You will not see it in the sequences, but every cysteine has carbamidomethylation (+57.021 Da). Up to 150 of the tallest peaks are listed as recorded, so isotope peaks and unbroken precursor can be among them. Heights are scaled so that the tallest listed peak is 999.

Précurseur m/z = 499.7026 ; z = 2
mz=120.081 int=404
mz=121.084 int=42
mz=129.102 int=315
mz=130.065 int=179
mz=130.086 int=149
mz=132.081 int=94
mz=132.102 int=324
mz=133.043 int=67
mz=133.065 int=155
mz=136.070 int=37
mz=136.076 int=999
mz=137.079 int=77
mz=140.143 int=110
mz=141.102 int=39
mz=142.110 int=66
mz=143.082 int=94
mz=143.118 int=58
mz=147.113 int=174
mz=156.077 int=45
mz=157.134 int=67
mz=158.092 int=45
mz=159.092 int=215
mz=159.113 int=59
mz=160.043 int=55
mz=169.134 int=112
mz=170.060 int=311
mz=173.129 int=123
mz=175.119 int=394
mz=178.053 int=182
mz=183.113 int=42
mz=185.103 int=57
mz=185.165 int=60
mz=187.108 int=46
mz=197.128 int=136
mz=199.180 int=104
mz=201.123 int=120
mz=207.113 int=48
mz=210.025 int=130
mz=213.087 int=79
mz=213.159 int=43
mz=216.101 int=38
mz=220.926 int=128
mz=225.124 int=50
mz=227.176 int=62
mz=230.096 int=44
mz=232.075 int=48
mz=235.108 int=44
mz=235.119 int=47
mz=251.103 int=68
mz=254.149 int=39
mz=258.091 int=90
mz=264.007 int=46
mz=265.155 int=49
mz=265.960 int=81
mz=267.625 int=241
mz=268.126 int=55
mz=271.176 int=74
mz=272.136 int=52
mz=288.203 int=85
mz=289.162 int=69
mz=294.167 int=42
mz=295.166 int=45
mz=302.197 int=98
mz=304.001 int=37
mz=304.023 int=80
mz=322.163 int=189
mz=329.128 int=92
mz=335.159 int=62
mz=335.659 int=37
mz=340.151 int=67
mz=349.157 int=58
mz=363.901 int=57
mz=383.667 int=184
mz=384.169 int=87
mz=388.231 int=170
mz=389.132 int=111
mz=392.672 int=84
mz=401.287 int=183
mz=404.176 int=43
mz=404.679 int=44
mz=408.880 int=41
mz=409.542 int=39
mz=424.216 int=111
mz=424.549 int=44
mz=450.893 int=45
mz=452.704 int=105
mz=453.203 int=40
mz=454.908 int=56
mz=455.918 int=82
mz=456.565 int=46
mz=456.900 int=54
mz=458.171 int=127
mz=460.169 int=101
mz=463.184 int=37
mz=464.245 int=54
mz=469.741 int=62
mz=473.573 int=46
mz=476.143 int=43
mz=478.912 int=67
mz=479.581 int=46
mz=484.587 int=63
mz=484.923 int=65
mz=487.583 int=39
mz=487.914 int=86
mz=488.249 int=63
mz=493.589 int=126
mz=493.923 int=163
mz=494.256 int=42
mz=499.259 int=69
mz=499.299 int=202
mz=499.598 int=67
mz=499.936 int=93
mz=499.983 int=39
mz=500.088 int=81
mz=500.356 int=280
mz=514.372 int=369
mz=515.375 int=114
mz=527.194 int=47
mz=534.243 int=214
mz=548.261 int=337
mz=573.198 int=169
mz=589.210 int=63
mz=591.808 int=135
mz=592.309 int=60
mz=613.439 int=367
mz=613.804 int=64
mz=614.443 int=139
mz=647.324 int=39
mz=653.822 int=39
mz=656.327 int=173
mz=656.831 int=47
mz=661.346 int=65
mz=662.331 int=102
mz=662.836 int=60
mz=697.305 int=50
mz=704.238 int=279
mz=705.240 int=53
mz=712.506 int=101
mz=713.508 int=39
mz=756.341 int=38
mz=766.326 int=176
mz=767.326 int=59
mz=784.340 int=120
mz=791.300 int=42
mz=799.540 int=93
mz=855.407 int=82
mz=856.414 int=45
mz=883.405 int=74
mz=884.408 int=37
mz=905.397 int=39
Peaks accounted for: [(132.102, "y1"), (295.166, "y2"), (389.132, "b3"), (460.169, "b4"), (589.210, "b5"), (704.238, "b6"), (133.043, "C(cam) immonium"), (136.076, "Y immonium"), (137.079, "Y immonium+i"), (705.240, "b6+i")]
Best hit: MPCAEDYL
Assignment confidence: possible, 55%
Could also be: other (possible, 45%)
Precursor neutral mass: 997.391 Da

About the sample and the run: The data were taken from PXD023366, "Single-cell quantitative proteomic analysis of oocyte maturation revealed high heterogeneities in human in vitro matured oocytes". Organism: Homo sapiens. Experimental condition: material: oocyte (single cell); time: germinal vesicle stage; treatment: none (immature). The digest was prepared with trypsin. For these measurements the instrument was Q Exactive HF and fragmentation was done by HCD.